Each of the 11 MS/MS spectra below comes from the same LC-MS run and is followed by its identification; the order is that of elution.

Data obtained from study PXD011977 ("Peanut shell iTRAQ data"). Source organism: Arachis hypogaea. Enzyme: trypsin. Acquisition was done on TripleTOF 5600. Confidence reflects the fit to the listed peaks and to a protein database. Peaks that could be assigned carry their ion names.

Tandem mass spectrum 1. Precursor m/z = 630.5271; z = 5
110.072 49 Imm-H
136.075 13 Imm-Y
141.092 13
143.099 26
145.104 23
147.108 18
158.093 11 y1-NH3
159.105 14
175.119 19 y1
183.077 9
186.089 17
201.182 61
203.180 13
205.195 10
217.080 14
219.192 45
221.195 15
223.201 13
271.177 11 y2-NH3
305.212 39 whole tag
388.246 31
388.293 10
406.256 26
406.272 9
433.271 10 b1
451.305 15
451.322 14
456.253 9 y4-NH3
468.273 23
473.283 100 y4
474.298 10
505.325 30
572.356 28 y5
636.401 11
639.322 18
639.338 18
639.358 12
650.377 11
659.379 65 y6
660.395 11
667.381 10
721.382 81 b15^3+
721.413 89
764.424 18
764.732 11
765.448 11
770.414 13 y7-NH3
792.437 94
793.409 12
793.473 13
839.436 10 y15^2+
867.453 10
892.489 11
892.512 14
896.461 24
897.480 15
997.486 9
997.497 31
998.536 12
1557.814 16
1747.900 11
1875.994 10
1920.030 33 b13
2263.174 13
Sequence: (+304.21)-QNHTYRPNRPLTHIEEAQSVGQLR
ID confidence: highly likely
Alternative assignments: none found

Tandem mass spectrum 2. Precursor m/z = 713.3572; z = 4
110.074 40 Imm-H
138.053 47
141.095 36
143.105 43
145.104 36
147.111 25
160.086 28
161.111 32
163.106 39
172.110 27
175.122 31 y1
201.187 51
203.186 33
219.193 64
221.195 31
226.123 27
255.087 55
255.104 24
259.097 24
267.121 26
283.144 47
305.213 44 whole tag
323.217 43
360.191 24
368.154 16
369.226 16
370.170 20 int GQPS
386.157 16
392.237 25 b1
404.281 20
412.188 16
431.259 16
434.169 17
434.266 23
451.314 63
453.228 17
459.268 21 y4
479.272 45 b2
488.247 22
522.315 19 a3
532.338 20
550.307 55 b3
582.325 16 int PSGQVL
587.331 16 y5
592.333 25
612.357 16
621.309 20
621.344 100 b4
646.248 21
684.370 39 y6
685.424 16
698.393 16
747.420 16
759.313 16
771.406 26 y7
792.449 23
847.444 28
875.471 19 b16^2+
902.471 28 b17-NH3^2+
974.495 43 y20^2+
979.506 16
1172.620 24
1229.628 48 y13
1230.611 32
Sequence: (+304.21)-SSAAPGQPSGQVLHGAAGAMSPQVQGR
ID confidence: highly likely
Alternative assignments: none found

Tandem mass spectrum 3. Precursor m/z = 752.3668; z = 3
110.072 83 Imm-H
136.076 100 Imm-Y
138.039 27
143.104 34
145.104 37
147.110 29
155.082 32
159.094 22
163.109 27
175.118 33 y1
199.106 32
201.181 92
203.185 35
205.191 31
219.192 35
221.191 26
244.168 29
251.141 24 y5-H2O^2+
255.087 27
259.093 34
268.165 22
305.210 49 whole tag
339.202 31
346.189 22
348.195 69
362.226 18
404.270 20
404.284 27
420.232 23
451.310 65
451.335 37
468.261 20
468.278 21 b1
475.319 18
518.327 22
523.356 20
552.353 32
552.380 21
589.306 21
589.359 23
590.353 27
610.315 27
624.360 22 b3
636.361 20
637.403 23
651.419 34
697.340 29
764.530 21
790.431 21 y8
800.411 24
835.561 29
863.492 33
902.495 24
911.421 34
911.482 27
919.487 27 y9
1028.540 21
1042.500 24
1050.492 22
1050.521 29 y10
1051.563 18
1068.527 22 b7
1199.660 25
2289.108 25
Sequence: (+304.21)-YVGEPMSHMESIASSAVR
ID confidence: highly likely
Alternative assignments: none found

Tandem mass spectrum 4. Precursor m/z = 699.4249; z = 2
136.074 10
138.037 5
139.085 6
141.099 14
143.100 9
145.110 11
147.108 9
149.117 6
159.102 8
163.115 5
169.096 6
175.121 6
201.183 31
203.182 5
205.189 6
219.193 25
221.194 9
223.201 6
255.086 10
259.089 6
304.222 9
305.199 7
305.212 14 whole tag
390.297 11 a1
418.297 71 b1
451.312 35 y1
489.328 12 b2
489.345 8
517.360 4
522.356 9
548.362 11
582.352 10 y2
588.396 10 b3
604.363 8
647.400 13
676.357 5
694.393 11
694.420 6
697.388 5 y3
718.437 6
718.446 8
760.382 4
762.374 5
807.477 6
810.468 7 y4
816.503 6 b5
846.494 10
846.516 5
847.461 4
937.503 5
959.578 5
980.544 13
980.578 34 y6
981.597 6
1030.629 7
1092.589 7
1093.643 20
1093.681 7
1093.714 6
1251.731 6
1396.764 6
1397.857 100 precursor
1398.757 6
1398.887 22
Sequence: (+304.21)-LAVLDMK(+304.21)
ID confidence: almost certain
Alternative assignments: none found

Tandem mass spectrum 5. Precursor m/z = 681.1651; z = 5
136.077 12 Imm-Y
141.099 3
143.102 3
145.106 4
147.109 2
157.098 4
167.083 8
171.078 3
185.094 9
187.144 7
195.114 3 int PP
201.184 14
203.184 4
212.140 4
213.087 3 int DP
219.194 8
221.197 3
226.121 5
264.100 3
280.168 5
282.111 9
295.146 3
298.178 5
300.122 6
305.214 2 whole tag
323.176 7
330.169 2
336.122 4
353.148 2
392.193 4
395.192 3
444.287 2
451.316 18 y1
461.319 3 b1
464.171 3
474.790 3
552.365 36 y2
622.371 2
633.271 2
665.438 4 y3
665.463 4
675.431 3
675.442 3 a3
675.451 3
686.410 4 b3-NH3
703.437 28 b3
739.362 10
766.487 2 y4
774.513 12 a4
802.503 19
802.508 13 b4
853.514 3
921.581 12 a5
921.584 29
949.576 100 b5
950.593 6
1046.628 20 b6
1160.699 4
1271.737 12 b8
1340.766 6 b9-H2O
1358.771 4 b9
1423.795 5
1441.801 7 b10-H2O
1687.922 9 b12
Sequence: (+304.21)-RLEVFPPQSTLDPSIYGDQTSTITK(+304.21)
ID confidence: almost certain
Alternative assignments: none found

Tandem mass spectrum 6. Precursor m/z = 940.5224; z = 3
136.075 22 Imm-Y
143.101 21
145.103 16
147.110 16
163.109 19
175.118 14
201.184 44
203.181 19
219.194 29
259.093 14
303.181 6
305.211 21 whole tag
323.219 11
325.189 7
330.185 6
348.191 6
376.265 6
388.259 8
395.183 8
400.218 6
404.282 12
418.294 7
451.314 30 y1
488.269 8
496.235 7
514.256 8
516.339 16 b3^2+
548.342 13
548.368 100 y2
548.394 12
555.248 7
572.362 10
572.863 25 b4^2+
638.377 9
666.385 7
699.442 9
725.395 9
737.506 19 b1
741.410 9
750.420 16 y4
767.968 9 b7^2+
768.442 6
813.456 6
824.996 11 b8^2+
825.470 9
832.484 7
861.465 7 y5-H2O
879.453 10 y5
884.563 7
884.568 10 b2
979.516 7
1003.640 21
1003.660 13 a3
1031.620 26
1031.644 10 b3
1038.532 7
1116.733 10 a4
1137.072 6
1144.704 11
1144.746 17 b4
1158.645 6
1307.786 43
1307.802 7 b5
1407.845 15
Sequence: (+304.21)-K(+304.21)FFIYVQNYEESDPK(+304.21)
ID confidence: almost certain
Alternative assignments: none found

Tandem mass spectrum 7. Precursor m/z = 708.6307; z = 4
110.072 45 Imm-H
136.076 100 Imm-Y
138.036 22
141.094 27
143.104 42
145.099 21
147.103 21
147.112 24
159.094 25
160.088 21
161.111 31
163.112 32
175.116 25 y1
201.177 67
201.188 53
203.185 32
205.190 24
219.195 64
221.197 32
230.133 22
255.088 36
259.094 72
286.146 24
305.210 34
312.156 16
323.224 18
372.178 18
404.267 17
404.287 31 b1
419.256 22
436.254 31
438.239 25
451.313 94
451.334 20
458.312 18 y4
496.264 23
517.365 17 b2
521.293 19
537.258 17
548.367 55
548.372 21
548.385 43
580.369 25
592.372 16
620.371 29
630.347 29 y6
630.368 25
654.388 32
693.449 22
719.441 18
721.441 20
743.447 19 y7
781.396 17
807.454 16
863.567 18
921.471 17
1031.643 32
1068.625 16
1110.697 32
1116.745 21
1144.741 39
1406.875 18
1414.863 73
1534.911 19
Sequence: (+304.21)-VIVSSHNYQQTPSVEDLGDLVAR
ID confidence: highly likely
Alternative assignments: none found

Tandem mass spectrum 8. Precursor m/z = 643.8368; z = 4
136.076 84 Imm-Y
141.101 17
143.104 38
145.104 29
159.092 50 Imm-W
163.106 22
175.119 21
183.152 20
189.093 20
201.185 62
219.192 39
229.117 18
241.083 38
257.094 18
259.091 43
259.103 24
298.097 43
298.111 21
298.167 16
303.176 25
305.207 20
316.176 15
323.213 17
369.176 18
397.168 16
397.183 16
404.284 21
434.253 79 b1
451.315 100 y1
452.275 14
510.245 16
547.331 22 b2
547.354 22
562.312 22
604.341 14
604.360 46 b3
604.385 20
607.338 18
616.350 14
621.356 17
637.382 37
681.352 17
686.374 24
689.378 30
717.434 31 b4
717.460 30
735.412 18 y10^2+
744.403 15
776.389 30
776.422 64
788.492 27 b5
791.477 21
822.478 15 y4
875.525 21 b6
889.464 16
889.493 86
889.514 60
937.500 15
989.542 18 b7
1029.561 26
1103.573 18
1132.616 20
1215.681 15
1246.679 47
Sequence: (+304.21)-EIGLASNNIGSYINGQWK(+304.21)
ID confidence: almost certain
Alternative assignments: none found

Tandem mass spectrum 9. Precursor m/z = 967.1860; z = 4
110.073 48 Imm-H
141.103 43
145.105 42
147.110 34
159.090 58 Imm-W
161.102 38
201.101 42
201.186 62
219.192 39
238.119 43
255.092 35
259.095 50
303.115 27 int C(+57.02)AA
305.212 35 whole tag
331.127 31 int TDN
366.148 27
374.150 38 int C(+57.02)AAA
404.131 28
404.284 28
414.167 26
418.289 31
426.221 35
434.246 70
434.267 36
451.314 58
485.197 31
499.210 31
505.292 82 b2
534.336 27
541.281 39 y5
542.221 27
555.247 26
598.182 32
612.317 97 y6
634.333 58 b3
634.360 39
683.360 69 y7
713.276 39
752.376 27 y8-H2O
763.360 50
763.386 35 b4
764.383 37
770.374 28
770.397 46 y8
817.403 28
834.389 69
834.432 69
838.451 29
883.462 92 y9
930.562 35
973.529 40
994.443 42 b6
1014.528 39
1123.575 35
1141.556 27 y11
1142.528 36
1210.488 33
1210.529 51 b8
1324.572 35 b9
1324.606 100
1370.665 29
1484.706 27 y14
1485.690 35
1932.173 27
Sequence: (+304.21)-EAEEAC(+57.02)TDNPASNEC(+57.02)AAAWDEVEELSAAASHAR
ID confidence: highly likely
Alternative assignments: none found

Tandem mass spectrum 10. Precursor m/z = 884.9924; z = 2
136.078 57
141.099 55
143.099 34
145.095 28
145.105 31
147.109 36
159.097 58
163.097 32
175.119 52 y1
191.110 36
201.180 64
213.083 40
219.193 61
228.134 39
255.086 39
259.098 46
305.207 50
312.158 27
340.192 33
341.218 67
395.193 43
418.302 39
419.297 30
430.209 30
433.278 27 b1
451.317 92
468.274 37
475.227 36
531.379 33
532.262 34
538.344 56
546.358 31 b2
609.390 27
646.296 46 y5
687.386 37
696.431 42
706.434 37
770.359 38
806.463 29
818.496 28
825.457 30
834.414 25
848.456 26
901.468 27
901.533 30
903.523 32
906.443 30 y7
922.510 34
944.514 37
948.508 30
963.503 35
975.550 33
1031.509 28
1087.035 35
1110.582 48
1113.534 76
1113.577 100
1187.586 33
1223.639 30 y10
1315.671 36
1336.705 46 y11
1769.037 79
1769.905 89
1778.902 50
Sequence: (+304.21)-QLLGFFIPENMR
ID confidence: highly likely
Alternative assignments: none found

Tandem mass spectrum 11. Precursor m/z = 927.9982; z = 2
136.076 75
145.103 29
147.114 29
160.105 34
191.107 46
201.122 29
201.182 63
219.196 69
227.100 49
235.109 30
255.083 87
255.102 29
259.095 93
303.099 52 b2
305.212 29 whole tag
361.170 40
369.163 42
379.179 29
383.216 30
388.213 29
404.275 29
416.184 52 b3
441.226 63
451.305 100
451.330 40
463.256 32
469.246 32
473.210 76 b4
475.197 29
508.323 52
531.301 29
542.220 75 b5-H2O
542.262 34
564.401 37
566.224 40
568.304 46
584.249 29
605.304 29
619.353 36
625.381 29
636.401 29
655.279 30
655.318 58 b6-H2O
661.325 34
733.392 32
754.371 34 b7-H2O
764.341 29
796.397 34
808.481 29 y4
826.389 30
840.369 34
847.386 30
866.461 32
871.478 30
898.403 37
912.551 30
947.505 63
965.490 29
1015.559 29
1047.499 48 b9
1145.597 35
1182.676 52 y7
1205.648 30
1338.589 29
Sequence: (+42.01)-MELGSIVQFLEDK(+304.21)
ID confidence: highly likely
Alternative assignments: none found